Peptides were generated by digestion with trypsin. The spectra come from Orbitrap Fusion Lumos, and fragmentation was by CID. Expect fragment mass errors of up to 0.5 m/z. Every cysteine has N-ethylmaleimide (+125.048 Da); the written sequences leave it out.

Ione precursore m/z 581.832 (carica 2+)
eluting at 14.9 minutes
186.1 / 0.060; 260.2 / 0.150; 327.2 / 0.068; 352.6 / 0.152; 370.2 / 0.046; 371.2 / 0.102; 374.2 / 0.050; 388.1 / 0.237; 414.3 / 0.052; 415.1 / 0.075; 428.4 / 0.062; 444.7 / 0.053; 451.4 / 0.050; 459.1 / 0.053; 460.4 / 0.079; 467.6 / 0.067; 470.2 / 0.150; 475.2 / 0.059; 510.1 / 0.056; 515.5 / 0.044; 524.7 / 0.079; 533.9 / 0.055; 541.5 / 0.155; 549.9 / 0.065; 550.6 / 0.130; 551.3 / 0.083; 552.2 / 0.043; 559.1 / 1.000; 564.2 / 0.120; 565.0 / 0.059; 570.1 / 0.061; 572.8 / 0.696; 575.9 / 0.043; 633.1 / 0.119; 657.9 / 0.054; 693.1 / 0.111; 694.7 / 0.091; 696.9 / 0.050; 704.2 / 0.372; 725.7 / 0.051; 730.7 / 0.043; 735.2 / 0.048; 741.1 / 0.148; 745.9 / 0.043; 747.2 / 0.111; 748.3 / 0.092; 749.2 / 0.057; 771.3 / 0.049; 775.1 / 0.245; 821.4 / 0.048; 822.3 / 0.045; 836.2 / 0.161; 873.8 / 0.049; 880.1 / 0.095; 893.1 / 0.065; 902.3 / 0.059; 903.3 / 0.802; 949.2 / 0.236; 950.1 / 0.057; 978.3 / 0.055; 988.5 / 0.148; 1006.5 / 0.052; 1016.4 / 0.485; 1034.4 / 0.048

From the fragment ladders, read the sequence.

Neutral mass 1161.649 Da (precursor m/z 581.832, 2+).

The y series goes from the C-terminus, and its starting value is water plus a proton (19.018):
y2 260.2: +241.2 = a gap that fits K/Q + L/I (order open)
y3 388.1: +127.9 = K/Q
y4 459.1: +71.0 = A
y6 693.1: +234.0 = a gap that fits A + Y, or F + S, or H + P, or M(+15.99) + S (order open)
y 1006.5: +313.4 = residues not identified by this step
Beyond the last y ion, up to the whole peptide (MH+): 156.2 = R

Beginning at a proton (1.007), read the b ions from the N-terminus:
b 470.2: +469.2 = residues not identified by this step
b 633.1: +162.9 = Y
b 704.2: +71.1 = A
b 775.1: +70.9 = A
b 903.3: +128.2 = K/Q
b 1016.4: +113.1 = L/I
Subtract the last b ion from the whole peptide (MH+, less water): 128.2 = K/Q

Partial sequence: R{313.4}YAA(K/Q)L(K/Q). Each L may be isoleucine.

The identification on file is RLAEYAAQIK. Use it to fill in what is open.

The gap of 313.4 is LAE, calculated 313.164.
Total: 1161.651 Da calculated, 1161.649 Da from the precursor.

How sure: very strong, 99%
Fragment ions: 260.2 y2 | 388.1 y3 | 459.1 y4 | 693.1 y6 | 1006.5 y9 | 470.2 b4 | 633.1 b5 | 704.2 b6 | 352.6 b6 2+ | 775.1 b7 | 903.3 b8 | 1016.4 b9 | 370.2 y3-H2O | 371.2 y3-NH3 | 747.2 a7 | 988.5 y9-H2O or a9 | 572.8 parent-H2O 2+